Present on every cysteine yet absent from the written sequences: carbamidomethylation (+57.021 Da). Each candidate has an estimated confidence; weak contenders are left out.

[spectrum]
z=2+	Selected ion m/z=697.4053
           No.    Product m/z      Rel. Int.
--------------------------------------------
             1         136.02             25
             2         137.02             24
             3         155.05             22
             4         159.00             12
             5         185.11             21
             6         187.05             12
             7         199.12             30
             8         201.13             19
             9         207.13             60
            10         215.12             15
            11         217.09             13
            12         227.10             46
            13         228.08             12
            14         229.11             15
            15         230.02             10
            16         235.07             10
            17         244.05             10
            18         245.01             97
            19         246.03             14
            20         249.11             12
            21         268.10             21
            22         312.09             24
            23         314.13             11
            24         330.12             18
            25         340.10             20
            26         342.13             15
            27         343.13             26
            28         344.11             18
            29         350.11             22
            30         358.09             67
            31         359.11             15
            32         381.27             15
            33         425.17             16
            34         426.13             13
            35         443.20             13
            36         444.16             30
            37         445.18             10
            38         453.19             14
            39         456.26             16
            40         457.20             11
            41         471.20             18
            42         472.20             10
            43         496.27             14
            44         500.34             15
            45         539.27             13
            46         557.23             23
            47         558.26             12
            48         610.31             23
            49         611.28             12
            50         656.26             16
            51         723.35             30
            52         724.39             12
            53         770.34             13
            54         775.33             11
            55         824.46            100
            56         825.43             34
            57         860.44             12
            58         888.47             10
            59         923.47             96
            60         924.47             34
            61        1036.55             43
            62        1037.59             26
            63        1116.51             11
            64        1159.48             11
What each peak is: y7 at 824.46, b2 at 245.01, y8 at 923.47, b3 at 358.09, b2-H2O at 227.10, y9 at 1036.55, y7 iso1 at 825.43, y8 iso1 at 924.47, y6 at 723.35, y9 iso1 at 1037.59, y5 at 610.31, y1 at 155.05, y2 at 268.10, b3-H2O at 340.10, b4 at 471.20, a3 at 330.12, y3 at 381.27, b3 iso1 at 359.11, y4 at 496.27, b4-H2O at 453.19, a2 at 217.09, a4 at 443.20, y6 iso1 at 724.39
Peptide call: EDILVTLNDLIK[Label:13C(6)15N(2)]
P(correct): 99%
Molecular formula: C56[13C]6H108N12[15N]2O21
Precursor mass error: +0.4 ppm
Protein match: Cytoskeleton-associated protein 2 (CKAP2, Q8WWK9)
Observed mass: 1392.796 Da
Stretches of unproven order: E1-D2

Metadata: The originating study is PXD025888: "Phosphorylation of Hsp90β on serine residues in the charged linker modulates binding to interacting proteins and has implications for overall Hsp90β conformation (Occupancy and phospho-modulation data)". Sample species: Homo sapiens. For these measurements the instrument was Orbitrap Fusion. Fragment m/z values are accurate only to about 0.5.